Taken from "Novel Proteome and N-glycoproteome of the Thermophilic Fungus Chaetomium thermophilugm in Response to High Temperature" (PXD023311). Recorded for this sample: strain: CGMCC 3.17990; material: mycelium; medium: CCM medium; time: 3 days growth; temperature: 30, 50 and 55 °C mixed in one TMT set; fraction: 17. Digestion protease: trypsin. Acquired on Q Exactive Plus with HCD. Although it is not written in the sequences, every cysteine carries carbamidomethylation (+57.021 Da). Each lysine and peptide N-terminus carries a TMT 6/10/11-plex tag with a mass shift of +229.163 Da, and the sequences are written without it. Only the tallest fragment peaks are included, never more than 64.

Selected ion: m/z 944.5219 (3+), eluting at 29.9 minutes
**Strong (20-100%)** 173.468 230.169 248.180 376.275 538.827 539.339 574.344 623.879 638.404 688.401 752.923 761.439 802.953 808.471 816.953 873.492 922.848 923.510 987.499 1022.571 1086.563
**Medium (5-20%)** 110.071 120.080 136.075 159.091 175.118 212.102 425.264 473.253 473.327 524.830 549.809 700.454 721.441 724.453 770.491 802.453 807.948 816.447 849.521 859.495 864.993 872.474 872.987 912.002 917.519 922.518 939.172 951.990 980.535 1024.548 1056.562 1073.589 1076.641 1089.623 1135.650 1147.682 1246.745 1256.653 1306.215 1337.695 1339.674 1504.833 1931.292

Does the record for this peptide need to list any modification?
Yes, it bears oxidation on M16.

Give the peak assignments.
y1 = 376.275, y2 = 539.339, y3 = 638.404, y5 = 872.474, y6 = 987.499, y7 = 1086.563, b3 = 849.521, b3²⁺ = 425.264, b6 = 1076.641, b6²⁺ = 538.827, b7 = 1147.682, b7²⁺ = 574.344, b8 = 1246.745, b8²⁺ = 623.879, b9²⁺ = 688.401, b10 = 1504.833, b10²⁺ = 752.923, b11²⁺ = 816.953, b12²⁺ = 873.492, b14²⁺ = 980.535, y4-CH4SO = 721.441, y5-CH4SO = 808.471, y7-CH4SO = 1022.571, y8-CH4SO = 1135.650, b11-H2O²⁺ = 807.948, imm(F) = 120.080, imm(Y) = 136.075, tag ion = 230.169

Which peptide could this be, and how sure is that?
1. FKDAGVAVEEQIVDSM[+15.9949]VYK - 99%

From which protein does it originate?
homoisocitrate dehydrogenase (CTHT_0055150, G0SBX6, Chaetomium thermophilum), residues 218 to 236.

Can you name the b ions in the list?
b3, b6, b7, b8, b9, b10, b11, b12 and b14.

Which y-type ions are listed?
y1, y2, y3, y5, y6 and y7.